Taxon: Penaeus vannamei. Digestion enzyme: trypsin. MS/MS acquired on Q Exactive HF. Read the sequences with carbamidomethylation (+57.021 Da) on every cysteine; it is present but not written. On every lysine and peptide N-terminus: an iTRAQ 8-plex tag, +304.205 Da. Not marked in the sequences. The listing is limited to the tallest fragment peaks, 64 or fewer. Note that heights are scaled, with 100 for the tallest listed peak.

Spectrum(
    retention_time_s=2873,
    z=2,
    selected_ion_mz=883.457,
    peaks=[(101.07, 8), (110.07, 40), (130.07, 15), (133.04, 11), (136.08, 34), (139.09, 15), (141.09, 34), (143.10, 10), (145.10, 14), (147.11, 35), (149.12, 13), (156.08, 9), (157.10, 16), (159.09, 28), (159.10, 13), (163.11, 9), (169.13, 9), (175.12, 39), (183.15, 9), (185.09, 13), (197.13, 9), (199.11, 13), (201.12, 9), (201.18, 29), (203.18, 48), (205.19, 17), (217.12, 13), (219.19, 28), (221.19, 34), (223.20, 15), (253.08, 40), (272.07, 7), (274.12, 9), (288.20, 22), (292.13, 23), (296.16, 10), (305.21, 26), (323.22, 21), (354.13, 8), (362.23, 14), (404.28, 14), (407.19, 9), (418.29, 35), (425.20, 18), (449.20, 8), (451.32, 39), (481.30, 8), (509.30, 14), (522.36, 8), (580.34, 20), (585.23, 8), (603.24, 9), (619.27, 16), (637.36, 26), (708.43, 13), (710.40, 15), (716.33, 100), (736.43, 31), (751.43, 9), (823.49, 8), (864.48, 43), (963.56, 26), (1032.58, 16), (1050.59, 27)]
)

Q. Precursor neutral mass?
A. That works out to 1764.899 Da: (m/z − 1.00728) × 2.

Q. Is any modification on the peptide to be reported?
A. No modifications to list.

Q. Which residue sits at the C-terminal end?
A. Leucine or isoleucine, L/I.

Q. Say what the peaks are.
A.
m/z 292.13: y2 +CL
m/z 619.27: y5 +PTE
m/z 716.33: y6 +P
m/z 362.23: b1 +G
m/z 509.30: b2 +F
m/z 580.34: b3 +A
m/z 637.36: b4 +G
m/z 736.43: b5 +V
m/z 864.48: b6 +Q
m/z 963.56: b7 +V
m/z 1050.59: b8 +S
m/z 274.12: y2-H2O
m/z 1032.58: b8-H2O
m/z 481.30: a2
m/z 708.43: a5
m/z 296.16: int(PPT)
m/z 425.20: int(PPTE)
m/z 585.23: int(PPTEC)
m/z 101.07: Q immonium
m/z 133.04: C(cam) immonium

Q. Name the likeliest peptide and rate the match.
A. GFAGVQVSPPTECL
Conf.: very high

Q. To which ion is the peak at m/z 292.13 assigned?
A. Assignment for m/z 292.13: y2, i.e. the last 2 residues (CL), charge 1+.

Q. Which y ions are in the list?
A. y2, y5 and y6.